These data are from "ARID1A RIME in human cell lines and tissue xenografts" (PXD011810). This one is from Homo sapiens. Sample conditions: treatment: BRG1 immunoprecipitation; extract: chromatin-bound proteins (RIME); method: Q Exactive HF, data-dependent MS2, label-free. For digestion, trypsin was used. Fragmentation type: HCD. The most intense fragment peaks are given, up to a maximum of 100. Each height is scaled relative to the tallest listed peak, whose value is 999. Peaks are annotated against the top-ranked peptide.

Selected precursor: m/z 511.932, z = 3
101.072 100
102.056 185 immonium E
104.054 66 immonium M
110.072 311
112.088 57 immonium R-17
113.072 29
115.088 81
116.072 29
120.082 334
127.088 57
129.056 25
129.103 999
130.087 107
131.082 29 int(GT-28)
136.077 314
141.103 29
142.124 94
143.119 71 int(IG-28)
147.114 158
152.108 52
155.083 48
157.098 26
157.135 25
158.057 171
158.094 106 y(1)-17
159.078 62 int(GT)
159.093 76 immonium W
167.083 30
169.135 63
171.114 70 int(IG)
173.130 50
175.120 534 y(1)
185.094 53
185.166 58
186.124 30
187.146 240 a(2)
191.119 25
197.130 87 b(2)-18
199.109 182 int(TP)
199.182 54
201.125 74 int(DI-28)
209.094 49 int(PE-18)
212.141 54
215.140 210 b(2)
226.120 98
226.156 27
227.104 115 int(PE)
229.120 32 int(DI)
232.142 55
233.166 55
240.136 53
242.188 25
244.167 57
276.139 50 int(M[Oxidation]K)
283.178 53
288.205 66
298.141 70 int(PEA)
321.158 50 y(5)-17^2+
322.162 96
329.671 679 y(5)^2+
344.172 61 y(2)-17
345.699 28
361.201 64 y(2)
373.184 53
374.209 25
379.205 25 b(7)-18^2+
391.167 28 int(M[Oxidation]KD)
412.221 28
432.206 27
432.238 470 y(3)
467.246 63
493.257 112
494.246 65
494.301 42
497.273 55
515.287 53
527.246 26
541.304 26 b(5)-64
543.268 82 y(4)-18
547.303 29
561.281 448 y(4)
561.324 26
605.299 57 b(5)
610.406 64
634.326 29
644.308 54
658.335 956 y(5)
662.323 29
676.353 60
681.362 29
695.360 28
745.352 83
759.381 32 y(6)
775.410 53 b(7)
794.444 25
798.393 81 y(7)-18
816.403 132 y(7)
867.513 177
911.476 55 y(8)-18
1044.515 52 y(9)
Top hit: LTM[Oxidation]KDIGTPEAWR
Match confidence: 99%
Elemental formula: C67H108N18O21S
Explained intensity: 52%
Bond coverage: 10 of 12
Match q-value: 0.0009
Protein match: AT-rich interactive domain-containing protein 1A (ARID1A, O14497)
Taxon: Homo sapiens
Precursor neutral mass: 1532.774 Da